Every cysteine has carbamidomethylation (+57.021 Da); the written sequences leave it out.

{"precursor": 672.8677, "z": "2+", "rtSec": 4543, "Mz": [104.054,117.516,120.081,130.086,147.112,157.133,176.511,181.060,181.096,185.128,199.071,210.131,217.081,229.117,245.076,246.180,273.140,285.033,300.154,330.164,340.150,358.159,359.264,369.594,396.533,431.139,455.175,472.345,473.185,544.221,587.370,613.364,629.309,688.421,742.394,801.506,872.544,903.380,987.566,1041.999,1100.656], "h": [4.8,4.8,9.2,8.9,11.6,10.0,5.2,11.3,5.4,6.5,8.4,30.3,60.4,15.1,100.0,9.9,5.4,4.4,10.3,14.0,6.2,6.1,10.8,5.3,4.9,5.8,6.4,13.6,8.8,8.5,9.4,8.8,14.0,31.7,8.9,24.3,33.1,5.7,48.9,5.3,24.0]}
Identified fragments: 130.086 is y1-17; 147.112 is y1; 157.133 is internal-AL-28; 185.128 is internal-AL; 217.081 is a2; 229.117 is internal-LD; 245.076 is b2; 246.180 is y2; 300.154 is internal-LDA; 330.164 is a3; 340.150 is b3-18; 358.159 is b3; 359.264 is y3; 455.175 is b4-18; 472.345 is y4; 473.185 is b4; 544.221 is b5; 587.370 is y5; 688.421 is y6; 801.506 is y7; 872.544 is y8; 987.566 is y9; 1100.656 is y10
Leading candidate: DELDALTDLLVK (0.99)
Modified residues: none
Chemical formula: C59H101N13O22
Monoisotopic mass: 1343.7184 Da
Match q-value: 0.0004
Protein: Zyxin (LOC116286839, A0A6P8H1K7)
Measured neutral mass: 1343.721 Da

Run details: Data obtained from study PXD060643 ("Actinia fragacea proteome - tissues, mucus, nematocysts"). The sample was prepared from Actinia fragacea. Recorded for this sample: extract: SDT buffer protein extract, trypsin digest. Protease: trypsin. Spectrometer: Q Exactive HF.